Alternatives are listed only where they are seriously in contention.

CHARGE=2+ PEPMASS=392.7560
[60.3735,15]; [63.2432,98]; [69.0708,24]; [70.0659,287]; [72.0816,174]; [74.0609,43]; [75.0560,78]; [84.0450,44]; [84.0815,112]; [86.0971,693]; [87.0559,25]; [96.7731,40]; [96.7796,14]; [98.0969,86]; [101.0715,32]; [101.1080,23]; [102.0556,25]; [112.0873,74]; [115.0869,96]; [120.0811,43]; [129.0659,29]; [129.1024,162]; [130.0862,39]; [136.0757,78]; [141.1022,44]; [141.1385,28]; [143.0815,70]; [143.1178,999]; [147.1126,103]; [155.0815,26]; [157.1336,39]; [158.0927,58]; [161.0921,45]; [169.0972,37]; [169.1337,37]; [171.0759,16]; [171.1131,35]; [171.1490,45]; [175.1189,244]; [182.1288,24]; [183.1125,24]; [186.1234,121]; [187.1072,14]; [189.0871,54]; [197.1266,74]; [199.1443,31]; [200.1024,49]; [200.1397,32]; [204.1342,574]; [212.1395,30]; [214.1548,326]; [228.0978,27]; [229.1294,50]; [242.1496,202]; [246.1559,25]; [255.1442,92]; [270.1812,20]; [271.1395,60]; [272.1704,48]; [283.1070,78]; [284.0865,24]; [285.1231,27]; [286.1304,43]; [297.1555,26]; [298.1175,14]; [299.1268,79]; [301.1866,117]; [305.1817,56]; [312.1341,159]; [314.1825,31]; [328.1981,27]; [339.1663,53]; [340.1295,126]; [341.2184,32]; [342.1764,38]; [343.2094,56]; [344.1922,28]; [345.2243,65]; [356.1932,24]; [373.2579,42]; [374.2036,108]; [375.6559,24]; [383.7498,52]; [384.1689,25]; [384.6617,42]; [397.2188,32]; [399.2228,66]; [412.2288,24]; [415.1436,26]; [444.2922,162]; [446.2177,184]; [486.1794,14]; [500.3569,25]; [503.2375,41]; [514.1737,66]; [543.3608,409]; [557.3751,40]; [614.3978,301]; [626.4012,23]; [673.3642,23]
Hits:
1. (cam)-IAVVVAR (prob. 85%)
Mods: carbamidomethylation on the N-terminus
Monoisotopic mass: 783.4967 Da
Share of listed intensity explained: 45%
Observed mass: 783.497 Da
Residues the ladder does not order: none
Assignments: 175.12 = y1+, 246.16 = y2+, 345.22 = y3+, 444.29 = y4+, 543.36 = y5+, 614.40 = y6+, 171.11 = b1+, 242.15 = b2+, 341.22 = b3+, 158.09 = y1-NH3+, 229.13 = y2-NH3+, 328.20 = y3-NH3+, 143.12 = a1+, 214.15 = a2+, 383.75 = precursor-H2O++, 171.15 = VV-CO internal, 199.14 = VV internal, 270.18 = AVV internal, 72.08 = Imm-V, 86.10 = Imm-L/I, 112.09 = Imm-R-NH3

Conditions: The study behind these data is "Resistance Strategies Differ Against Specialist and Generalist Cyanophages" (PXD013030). Recorded for this sample: organism: Synechococcus; treatment: cyanophage infection. The digesting enzyme was trypsin. MS instrument: Q Exactive | fragmentation: HCD.